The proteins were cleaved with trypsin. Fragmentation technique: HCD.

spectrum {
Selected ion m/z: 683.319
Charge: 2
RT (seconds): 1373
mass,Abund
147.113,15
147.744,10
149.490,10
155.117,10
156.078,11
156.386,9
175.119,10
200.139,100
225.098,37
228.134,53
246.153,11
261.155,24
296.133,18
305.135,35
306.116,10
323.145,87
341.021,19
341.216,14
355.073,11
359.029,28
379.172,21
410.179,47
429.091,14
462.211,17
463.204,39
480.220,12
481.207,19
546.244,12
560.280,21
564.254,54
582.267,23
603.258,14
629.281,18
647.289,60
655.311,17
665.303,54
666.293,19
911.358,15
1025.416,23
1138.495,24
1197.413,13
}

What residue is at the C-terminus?
Lysine, written K.

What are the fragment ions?
  147.11 y1 +K
  261.16 y2 +N
  911.36 y7
  1025.42 y8 +N
  1138.50 y9 +L
  228.13 b2 +NL
  341.22 b3 +L
  200.14 a2

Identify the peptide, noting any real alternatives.
NLLNNEEYDNK
Conf.: very high, 99%

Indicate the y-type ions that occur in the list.
y1, y2, y7, y8 and y9.

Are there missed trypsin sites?
None were missed.